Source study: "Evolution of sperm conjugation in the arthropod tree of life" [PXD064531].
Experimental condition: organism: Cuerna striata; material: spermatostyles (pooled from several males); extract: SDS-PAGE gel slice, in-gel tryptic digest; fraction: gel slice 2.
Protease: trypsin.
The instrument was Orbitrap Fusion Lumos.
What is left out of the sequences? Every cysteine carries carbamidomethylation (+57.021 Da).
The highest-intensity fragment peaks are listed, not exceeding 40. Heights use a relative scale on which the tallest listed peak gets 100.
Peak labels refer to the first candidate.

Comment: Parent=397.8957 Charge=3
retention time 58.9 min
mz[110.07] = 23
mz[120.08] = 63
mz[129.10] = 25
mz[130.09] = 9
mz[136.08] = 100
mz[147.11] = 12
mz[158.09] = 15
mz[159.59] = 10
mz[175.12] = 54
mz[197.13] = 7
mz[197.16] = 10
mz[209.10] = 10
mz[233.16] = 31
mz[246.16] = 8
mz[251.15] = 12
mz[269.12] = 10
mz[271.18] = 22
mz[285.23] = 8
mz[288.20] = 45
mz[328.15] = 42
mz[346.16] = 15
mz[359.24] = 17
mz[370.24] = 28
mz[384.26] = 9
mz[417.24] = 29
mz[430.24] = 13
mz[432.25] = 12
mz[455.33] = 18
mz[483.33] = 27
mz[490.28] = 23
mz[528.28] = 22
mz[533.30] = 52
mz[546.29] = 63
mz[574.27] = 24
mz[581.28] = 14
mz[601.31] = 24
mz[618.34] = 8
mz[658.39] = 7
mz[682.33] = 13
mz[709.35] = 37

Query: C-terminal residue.
Residue: arginine (R).

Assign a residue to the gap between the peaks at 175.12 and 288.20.
The residue matching the gap of 113.08 is leucine or isoleucine (L/I), residue mass 113.08.

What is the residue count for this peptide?
10 residues in total.

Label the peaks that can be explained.
immonium Y	136.08
y1-NH3	158.09
y1	175.12
b5-H2O²⁺	233.16
b3	271.18
y2	288.20
b4	370.24
y3	417.24
a5	455.33
b5	483.33
y4-H2O	528.28
y4	546.29
y5	709.35

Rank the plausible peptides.
KAAVLYEELR
ID confidence: secure